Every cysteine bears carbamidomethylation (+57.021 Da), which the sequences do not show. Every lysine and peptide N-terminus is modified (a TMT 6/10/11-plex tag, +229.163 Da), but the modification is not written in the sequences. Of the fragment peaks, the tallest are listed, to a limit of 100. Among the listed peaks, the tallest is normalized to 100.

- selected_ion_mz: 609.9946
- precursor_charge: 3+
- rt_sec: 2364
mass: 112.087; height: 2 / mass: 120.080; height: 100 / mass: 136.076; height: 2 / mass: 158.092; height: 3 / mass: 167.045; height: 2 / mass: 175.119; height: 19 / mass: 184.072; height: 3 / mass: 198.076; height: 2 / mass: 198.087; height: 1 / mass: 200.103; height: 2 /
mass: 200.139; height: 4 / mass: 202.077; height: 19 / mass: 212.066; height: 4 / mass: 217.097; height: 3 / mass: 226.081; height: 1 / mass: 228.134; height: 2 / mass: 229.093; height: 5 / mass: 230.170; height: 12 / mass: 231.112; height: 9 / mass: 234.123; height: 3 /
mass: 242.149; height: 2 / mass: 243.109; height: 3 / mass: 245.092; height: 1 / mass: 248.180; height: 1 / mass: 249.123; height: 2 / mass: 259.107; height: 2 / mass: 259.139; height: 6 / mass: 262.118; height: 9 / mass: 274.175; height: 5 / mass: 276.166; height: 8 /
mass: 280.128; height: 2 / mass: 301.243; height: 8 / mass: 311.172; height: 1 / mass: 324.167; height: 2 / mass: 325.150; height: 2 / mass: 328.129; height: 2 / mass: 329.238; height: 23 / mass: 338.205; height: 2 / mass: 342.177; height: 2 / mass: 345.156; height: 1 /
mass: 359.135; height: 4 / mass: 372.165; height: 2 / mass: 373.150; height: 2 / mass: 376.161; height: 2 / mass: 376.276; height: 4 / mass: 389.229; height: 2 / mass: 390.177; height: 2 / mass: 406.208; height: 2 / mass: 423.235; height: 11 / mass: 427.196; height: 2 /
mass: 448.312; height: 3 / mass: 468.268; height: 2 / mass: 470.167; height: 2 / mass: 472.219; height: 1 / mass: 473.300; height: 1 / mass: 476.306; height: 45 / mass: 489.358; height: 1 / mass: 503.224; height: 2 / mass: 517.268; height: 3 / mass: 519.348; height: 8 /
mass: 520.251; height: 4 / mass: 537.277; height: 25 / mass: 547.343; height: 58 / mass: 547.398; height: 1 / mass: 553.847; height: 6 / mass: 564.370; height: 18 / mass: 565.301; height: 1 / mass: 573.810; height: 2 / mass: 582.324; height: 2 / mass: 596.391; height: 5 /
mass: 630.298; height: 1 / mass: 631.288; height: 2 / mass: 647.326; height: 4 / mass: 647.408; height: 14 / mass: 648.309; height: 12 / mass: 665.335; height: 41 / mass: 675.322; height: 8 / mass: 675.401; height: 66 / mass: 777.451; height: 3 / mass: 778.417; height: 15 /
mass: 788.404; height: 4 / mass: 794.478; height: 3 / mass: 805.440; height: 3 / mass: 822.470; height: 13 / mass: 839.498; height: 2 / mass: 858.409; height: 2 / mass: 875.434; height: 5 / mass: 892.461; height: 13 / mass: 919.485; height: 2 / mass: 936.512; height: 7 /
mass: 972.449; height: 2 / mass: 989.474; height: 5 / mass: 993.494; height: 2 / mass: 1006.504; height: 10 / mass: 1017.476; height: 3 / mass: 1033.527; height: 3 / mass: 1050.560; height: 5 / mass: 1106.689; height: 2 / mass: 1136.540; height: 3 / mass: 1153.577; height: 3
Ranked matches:
1) VFAQFNNLQNFTR (high)
PTMs: only the fixed ones
Elemental formula: C81[13C]4H127N22[15N]O22
Calculated monoisotopic mass: 1826.9631 Da
Stretches of unproven order: none
Fragment assignments: y1 at 175.119 | y2 at 276.166 | y3 at 423.235 | y4 at 537.277 | y5 at 665.335 | y6 at 778.417 | y7 at 892.461 | y8 at 1006.504 | y9 at 1153.577 | b1 at 329.238 | b2 at 476.306 | b3 at 547.343 | b4 at 675.401 | b5 at 822.470 | b6 at 936.512 | b7 at 1050.560 | y1-17 at 158.092 | y2-17 at 259.139 | y3-17 at 406.208 | y4-17 at 520.251 | y5-18 at 647.326 | y5-17 at 648.309 | y5-18^2 at 324.167 | y7-17 at 875.434 | y8-17 at 989.474 | y9-17 at 1136.540 | b5-17 at 805.440 | b6-17 at 919.485 | b7-17 at 1033.527 | a1 at 301.243 | a2 at 448.312 | a3 at 519.348 | a4 at 647.408 | a5 at 794.478 | int(AQ) at 200.103 | int(NL-28) at 200.139 | int(NL) at 228.134 | int(NN) at 229.093 | int(FT-18) at 231.112 | int(FN-28) at 234.123 | int(LQ) at 242.149 | int(QN) at 243.109 | int(FT) at 249.123 | int(FN) at 262.118 | int(NNL) at 342.177 | int(FNN) at 376.161 | int(QFN) at 390.177 | imm. R-17 at 112.087 | imm. F at 120.080 | tag ion at 230.170

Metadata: The sample material stems from Chryseobacterium sp. P567. Recorded for this sample: strain: WX1; material: cells; time: 24 h; medium: doxycycline degradation medium. Proteins were digested with trypsin. Fragment spectra were generated by HCD and measured on Orbitrap Exploris 480.